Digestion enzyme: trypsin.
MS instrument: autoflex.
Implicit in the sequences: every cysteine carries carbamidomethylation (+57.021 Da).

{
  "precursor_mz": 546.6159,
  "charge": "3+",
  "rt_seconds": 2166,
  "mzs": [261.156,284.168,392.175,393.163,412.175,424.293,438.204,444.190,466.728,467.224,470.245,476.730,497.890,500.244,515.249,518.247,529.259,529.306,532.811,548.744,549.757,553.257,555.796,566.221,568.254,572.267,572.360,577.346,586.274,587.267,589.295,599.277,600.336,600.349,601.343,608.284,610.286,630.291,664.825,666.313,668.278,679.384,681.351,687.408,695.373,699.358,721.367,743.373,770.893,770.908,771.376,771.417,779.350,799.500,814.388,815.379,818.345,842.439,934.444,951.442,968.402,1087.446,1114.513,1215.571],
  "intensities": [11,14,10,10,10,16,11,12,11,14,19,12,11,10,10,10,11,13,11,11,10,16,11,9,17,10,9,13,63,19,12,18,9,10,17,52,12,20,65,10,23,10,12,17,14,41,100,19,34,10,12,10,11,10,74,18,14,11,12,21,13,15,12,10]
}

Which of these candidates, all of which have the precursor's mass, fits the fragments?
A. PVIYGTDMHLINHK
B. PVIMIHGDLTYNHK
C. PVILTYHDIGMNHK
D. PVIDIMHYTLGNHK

Best fit: C

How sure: 0.99
Assignments:
m/z 284.168: y2
m/z 467.224: y8-18^2
m/z 470.245: b8^2
m/z 529.259: y4
m/z 548.744: y9-18^2
m/z 586.274: y5
m/z 599.277: y10-18^2
m/z 608.284: y10^2
m/z 664.825: y11^2
m/z 687.408: b6
m/z 699.358: y6
m/z 721.367: y12^2
m/z 770.908: y13^2
m/z 814.388: y7
m/z 951.442: y8
m/z 1114.513: y9
m/z 1215.571: y10